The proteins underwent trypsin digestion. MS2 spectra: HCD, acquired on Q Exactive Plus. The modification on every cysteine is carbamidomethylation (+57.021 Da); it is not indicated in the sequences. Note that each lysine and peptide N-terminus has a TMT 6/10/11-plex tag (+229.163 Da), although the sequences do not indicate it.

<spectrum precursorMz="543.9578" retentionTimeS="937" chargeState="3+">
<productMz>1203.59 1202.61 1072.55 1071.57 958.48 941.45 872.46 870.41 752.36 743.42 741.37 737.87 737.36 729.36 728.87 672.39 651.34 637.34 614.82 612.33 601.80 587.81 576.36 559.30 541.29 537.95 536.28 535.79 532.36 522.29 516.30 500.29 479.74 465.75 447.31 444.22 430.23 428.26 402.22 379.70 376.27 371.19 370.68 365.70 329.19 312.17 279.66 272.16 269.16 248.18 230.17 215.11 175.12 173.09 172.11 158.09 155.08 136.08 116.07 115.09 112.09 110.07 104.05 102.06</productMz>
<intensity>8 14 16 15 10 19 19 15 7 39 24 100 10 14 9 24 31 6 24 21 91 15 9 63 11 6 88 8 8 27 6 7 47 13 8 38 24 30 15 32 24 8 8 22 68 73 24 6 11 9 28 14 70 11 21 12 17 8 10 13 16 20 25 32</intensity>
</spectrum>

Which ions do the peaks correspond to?
175.12,y(1) +R
329.19,y(3) +PG
428.26,y(4) +V
559.30,y(5) +M
672.39,y(6) +I
743.42,y(7) +A
872.46,y(8) +E
1072.55,y(10) +AE
614.82,y(11)++ +R
402.22,b(2) +GD
279.66,b(3)++ +R
379.70,b(5)++ +AE
444.22,b(6)++ +E
958.48,b(7) +A
479.74,b(7)++
1071.57,b(8) +I
536.28,b(8)++
1202.61,b(9) +M
601.80,b(9)++
651.34,b(10)++ +V
158.09,y(1)-NH3
215.11,y(2)-NH3
312.17,y(3)-NH3
541.29,b(3)-NH3
612.33,b(4)-NH3
741.37,b(5)-NH3
371.19,b(5)-NH3++
870.41,b(6)-NH3
941.45,b(7)-NH3
537.95,p-H2O+++
155.08,int(PG)
102.06,Imm-E
104.05,Imm-M
112.09,Imm-R-NH3
230.17,cleaved tag

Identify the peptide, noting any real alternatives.
GDRAEEAIMVPGR
Posterior probability: 99%

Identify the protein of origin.
Collagen alpha-1(XIV) chain (COL14A1, P32018), residues 781 to 793.